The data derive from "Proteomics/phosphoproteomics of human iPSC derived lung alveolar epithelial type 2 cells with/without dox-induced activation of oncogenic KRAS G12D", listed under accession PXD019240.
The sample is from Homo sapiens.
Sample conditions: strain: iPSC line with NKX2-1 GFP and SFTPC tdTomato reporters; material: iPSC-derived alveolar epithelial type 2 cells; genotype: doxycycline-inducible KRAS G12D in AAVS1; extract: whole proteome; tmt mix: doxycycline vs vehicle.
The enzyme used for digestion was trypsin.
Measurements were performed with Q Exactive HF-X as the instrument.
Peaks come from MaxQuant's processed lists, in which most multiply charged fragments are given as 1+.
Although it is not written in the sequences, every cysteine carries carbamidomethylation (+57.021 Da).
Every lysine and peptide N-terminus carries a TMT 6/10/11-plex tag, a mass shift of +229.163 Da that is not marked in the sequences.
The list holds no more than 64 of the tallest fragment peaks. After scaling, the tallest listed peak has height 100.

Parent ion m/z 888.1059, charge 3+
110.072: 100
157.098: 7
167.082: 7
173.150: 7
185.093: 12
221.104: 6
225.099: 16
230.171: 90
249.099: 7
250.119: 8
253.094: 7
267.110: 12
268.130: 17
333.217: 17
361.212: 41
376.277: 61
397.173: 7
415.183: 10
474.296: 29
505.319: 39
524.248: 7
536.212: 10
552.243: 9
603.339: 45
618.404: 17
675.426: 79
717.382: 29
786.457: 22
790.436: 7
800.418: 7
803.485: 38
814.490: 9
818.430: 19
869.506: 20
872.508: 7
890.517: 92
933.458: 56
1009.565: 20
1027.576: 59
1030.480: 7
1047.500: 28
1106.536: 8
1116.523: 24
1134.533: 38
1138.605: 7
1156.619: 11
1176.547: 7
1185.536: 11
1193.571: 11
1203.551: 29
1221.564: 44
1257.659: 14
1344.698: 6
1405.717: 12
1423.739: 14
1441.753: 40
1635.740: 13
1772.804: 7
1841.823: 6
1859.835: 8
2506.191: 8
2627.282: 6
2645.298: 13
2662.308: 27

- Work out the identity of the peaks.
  [(110.072, "imm H"), (157.098, "int. SP-CO"), (167.082, "int. SP-H2O"), (185.093, "int. SP"), (225.099, "int. HS"), (230.171, "intact tag"), (249.099, "int. EH-H2O"), (267.110, "int. EH"), (333.217, "a1"), (361.212, "b1"), (376.277, "y1"), (415.183, "int. PSTE"), (474.296, "b2"), (505.319, "y2"), (552.243, "int. PSTEH"), (603.339, "b3"), (618.404, "y3"), (675.426, "y4"), (717.382, "b4"), (786.457, "y5-NH3"), (790.436, "a5"), (800.418, "b5-H2O"), (803.485, "y5"), (818.430, "b5"), (872.508, "y6-H2O"), (890.517, "y6"), (933.458, "b6"), (1009.565, "y7-H2O"), (1027.576, "y7"), (1047.500, "b7"), (1106.536, "a8"), (1116.523, "b8-H2O"), (1134.533, "b8"), (1138.605, "y8-H2O"), (1156.619, "y8"), (1193.571, "a9"), (1203.551, "b9-H2O"), (1221.564, "b9"), (1257.659, "y9"), (1344.698, "y10"), (1423.739, "y11-H2O"), (1441.753, "y11"), (1635.740, "b13"), (1772.804, "b14"), (1841.823, "b15-H2O"), (1859.835, "b15"), (2662.308, "parent")]

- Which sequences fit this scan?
  MLENTDNSSPSTEHSQGLEK [99%]

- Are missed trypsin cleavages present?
  It has none.

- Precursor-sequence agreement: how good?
  Against the calculated m/z of 888.1059, the error is 0.0 ppm.

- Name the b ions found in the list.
  b1, b2, b3, b4, b5, b6, b7, b8, b9, b13, b14 and b15.

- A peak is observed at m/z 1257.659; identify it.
  The peak at m/z 1257.659 is assigned to y9, which represents the last 9 residues (TEHSQGLEK), charge 1+.